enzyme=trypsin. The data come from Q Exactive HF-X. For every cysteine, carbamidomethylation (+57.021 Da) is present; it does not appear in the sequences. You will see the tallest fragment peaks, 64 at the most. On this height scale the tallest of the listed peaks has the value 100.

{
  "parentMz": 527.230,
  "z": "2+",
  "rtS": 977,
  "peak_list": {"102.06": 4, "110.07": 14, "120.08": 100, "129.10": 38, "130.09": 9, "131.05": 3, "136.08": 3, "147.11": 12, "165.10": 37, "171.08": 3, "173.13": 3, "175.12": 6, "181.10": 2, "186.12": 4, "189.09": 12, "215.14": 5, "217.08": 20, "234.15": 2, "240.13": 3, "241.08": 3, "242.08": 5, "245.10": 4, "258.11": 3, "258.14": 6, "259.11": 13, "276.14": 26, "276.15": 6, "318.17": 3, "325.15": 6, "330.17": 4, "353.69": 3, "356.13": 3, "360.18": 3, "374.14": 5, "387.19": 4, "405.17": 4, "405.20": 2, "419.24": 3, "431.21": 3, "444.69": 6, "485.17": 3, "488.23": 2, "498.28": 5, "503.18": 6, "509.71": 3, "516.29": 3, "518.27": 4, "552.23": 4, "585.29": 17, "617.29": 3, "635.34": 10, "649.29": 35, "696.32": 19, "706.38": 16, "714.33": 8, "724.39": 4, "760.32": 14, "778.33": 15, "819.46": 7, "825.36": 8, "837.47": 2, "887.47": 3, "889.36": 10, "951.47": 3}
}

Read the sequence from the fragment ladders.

Precursor: m/z 527.230; charge: 2+; neutral mass: 1052.445 Da.

Starting from water plus a proton (19.018), the y series reads from the C-terminus:
y1 147.11: +128.09 = K
y2 276.15: +129.04 = E
y3 405.20: +129.05 = E
y4 552.23: +147.03 = M(+15.99)
y5 649.29: +97.06 = P
y6 778.33: +129.04 = E
End of the y ladder to MH+: 275.12 = a gap that could be F + Q, or K + M(+15.99)

In the b series, reading runs from the N-terminus and begins at a proton (1.007):
b2 276.14: +275.13 = a gap that could be F + Q, or K + M(+15.99)
b3 405.17: +129.03 = E

The steps fix <275.13>EPM[Oxidation]EEK, where a mass stands for residues that they leave open.

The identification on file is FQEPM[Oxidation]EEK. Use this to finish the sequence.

Gap 275.13 -> FQ (275.127)
Total: 1052.448 Da calculated, 1052.445 Da from the precursor.

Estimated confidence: 0.98
Peak assignments: y1 147.11, y2 276.15, y3 405.20, y4 552.23, y5 649.29, y5++ 325.15, y6 778.33, b2 276.14, b3 405.17, y1-H2O 129.10, y1-NH3 130.09, y2-H2O 258.14, y3-H2O 387.19, y4-CH4SO 488.23, y5-CH4SO 585.29, y6-CH4SO 714.33, y6-H2O 760.32, y7-NH3 889.36, y7-H2O++ 444.69, b2-NH3 259.11, internal-PM[Oxidation] 245.10, internal-QE 258.11, internal-EPM[Oxidation]-H2O 356.13, internal-EPM[Oxidation] 374.14, internal-EPM[Oxidation]E 503.18, imm E 102.06, imm F 120.08